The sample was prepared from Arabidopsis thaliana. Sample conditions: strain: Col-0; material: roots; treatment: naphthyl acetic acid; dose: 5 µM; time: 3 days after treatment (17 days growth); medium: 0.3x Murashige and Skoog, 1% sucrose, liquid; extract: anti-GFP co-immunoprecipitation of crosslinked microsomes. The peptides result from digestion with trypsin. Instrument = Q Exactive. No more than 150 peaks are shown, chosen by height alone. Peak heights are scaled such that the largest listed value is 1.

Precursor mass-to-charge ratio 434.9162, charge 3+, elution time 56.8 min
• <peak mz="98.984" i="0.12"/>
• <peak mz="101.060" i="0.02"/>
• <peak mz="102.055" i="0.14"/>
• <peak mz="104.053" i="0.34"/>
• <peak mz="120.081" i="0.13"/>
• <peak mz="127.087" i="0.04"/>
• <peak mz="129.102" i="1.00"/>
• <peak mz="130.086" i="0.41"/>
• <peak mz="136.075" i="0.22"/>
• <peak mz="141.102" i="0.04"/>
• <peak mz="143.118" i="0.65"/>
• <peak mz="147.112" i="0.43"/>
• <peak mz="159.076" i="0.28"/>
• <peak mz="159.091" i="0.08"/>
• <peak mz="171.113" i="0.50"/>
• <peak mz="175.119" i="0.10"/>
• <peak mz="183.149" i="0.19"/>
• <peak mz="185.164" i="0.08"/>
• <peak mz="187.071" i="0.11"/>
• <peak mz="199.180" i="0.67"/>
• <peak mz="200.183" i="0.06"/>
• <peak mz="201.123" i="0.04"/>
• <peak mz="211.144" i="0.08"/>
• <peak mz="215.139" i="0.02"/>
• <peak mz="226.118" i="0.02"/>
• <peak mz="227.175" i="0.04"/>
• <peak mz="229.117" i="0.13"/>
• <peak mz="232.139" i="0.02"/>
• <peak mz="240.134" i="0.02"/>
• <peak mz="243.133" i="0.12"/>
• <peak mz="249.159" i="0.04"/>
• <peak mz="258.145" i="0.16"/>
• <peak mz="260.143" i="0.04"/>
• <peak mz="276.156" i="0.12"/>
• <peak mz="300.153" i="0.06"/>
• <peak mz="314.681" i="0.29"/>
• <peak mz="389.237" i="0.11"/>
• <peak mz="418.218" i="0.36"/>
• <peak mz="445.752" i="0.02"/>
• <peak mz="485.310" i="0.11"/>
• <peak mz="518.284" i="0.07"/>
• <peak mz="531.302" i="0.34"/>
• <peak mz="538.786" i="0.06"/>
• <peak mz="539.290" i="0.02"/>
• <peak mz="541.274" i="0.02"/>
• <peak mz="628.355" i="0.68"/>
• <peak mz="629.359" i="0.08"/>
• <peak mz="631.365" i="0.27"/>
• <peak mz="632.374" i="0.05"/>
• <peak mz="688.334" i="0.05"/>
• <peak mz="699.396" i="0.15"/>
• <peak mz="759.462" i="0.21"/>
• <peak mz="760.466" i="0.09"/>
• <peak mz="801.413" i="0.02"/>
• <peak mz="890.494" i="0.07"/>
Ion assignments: y1 147.112 | y2 276.156 | y3 389.237 | y4 518.284 | y5 631.365 | y6 759.462 | y7 890.494 | y7²⁺ 445.752 | y9²⁺ 538.786 | b2 227.175 | y1-H2O 129.102 | y1-NH3 130.086 | y2-H2O 258.145 | a2 199.180 | int IDA 300.153 | immonium E 102.055 | immonium M 104.053 | a2 iso1 200.183 | y9²⁺ iso1 539.290 | y5 iso1 632.374 | y6 iso1 760.466
ID: LIDAMKLELEK
Assignment confidence: very strong, 99%
Modifications: none; Calculated mass: 1301.7265 Da; Error: +0.2 ppm; Matched intensity: 46%; Cleavages seen: 8 of 10; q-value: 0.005; Measured neutral mass: 1301.727 Da; Order not fixed by the main ion series: D3-A4